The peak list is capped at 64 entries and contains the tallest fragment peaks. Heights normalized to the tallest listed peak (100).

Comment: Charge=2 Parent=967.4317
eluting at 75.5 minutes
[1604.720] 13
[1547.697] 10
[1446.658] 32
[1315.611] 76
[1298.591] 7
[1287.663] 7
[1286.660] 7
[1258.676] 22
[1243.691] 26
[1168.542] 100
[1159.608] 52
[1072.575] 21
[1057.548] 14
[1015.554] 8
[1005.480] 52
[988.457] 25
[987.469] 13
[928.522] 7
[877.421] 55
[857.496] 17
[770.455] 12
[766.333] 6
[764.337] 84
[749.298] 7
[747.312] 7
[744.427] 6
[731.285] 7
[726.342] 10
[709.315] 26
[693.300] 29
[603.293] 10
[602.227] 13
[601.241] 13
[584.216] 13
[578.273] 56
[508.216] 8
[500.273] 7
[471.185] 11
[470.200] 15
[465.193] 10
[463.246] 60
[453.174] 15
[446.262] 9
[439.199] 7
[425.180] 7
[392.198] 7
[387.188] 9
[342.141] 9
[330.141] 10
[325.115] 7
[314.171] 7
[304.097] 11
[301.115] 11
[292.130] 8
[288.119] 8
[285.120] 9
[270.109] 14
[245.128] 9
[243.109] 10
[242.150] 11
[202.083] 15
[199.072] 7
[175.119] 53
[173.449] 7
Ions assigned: [(175.12, "y1 +R"), (463.25, "y3 +C[Carbamidomethyl]K"), (578.27, "y4 +D"), (693.30, "y5 +D"), (764.34, "y6 +A"), (877.42, "y7 +I"), (1005.48, "y8 +Q"), (1168.54, "y9 +Y"), (1315.61, "y10 +F"), (1446.66, "y11 +M"), (1547.70, "y12 +T"), (1604.72, "y13 +G"), (243.11, "b3 +GAN"), (330.14, "b4 +S"), (747.31, "y6-17"), (987.47, "y8-18"), (988.46, "y8-17"), (1298.59, "y10-17"), (470.20, "b6-18"), (471.19, "b6-17"), (601.24, "b7-18"), (602.23, "b7-17"), (749.30, "b8-17"), (202.08, "int. NS"), (242.15, "int. QI"), (292.13, "int. YQ"), (439.20, "int. FYQ")]
Assignment: GANSGTMFYQIADDC[Carbamidomethyl]KR
Chance of being right: 0.99
Other candidates: -
Mods: carbamidomethylation on C15
Elemental formula: C80H124N24O28S2
Calculated mass: 1932.8458 Da
Precursor mass error: +1.6 ppm
Protein's organism: Fusobacterium nucleatum
Observed mass: 1932.849 Da
Order taken from the database: G1-N3, C15-K16

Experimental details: Sample organism: Fusobacterium nucleatum subsp. nucleatum ATCC 23726. Conditions of this sample: strain: ATCC 23726; material: cells; genome: NZ_CP028109.1. Proteins were proteolysed with trypsin. Acquisition: HCD on Orbitrap Fusion.